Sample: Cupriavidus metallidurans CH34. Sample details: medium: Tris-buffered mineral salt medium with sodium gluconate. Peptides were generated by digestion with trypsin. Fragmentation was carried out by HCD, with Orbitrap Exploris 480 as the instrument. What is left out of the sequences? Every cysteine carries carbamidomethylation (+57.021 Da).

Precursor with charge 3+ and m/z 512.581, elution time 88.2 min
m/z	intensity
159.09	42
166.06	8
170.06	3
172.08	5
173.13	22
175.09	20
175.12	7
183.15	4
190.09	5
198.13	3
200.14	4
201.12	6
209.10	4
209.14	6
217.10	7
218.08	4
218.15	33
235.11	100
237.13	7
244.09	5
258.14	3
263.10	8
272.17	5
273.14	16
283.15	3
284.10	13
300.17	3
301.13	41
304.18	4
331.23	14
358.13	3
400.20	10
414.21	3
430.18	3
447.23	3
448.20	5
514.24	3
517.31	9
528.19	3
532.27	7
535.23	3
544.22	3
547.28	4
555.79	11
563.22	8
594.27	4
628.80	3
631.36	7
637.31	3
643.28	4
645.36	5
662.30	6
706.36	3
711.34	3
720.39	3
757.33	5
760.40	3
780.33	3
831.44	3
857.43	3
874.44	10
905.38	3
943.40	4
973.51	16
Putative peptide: DFYHVNENWLAK
Certainty: 99%
Protein match: Transcriptional regulator, TetR family (Rmet_4188, Q1LFM1)
Location: 132-143
Organism: Cupriavidus metallidurans
Order not shown by the fragments: D1-F2, A11-K12
Interpreted peaks: W immonium = 159.09 | y2-H2O = 200.14 | y2-NH3 = 201.12 | int(HV-CO) = 209.14 | y2 = 218.15 | a2 = 235.11 | int(HV) = 237.13 | int(NE) = 244.09 | b2 = 263.10 | int(WL-CO) = 272.17 | int(YH-CO) = 273.14 | int(WL) = 300.17 | int(YH) = 301.13 | y3 = 331.23 | int(NEN) = 358.13 | int(YHV) = 400.20 | int(NWL) = 414.21 | int(FYH) = 448.20 | int(YHVN) = 514.24 | y4 = 517.31 | a4 = 535.23 | int(NENW) = 544.22 | y9-NH3²⁺ = 547.28 | y9²⁺ = 555.79 | b4 = 563.22 | y10-NH3²⁺ = 628.80 | y5 = 631.36 | y10²⁺ = 637.31 | b5 = 662.30 | y6 = 760.40 | y7-NH3 = 857.43 | y7 = 874.44 | b7 = 905.38 | y8 = 973.51